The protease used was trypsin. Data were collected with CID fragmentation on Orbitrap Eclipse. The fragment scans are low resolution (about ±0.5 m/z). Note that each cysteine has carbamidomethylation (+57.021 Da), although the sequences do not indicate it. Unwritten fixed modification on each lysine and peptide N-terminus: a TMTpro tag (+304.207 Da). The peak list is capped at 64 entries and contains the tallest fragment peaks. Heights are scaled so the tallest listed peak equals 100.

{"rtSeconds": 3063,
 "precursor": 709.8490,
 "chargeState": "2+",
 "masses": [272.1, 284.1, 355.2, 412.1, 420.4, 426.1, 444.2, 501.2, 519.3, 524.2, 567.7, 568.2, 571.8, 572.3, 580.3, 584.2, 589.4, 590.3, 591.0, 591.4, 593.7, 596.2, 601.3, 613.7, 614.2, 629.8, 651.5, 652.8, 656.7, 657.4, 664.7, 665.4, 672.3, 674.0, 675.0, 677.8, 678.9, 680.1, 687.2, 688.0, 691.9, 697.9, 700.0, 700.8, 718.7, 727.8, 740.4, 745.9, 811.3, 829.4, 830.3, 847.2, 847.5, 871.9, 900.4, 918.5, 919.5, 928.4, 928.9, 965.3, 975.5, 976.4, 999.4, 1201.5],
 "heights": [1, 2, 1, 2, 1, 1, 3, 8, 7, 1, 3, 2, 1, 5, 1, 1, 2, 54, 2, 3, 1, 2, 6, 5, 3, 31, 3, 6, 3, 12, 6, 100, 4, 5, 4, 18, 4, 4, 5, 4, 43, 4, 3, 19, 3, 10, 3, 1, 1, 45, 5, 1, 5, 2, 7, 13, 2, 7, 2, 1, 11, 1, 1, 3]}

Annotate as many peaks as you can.
* 444.2 = y5
* 501.2 = y6
* 519.3 = b2
* 590.3 = b3
* 700.8 = parent-H2O^2
* 829.4 = y9
* 830.3 = y9 M+1
* 847.5 = b5
* 918.5 = b6
* 919.5 = b6 M+1
* 975.5 = b7
* 976.4 = b7 M+1
* 1201.5 = b9

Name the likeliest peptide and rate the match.
DVAPCAGPEGAA
How sure: 99%

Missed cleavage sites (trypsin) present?
Count: 0.

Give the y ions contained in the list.
y5, y6 and y9.